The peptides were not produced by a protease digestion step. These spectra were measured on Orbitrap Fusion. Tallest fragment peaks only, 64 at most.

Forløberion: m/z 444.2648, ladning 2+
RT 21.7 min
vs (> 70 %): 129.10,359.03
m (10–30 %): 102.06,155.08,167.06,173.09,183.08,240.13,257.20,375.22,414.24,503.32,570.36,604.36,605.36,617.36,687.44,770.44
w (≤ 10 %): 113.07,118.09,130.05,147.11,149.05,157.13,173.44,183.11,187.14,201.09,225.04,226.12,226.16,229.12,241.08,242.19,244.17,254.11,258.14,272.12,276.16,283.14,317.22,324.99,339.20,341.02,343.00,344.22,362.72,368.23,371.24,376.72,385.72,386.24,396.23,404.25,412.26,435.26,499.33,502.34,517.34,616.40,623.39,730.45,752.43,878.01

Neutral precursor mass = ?
Using (m/z − 1.00728) × 2, the mass is 886.515 Da.

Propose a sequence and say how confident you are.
{"EAALKKEV": "99%"}

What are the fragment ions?
102.06	a1
118.09	y1
173.09	a2
183.08	b2-H2O
201.09	b2
229.12	y2-H2O
254.11	b3-H2O
272.12	b3
344.22	y6^2
368.23	int KKE-H2O
375.22	y3
376.72	b7-H2O^2
385.72	b7^2
386.24	int KKE
435.26	precursor-H2O^2
499.33	int LKKE
503.32	y4
616.40	y5
623.39	b6-H2O
687.44	y6
752.43	b7-H2O
770.44	b7

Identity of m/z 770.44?
What appears at m/z 770.44 is b7, namely the first 7 residues (EAALKKE), charge 1+.

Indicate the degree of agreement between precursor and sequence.
Taking 444.2635 as the calculated m/z, the error equals +3.0 ppm.

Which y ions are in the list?
y1, y3, y4, y5 and y6.

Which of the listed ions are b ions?
b2, b3 and b7.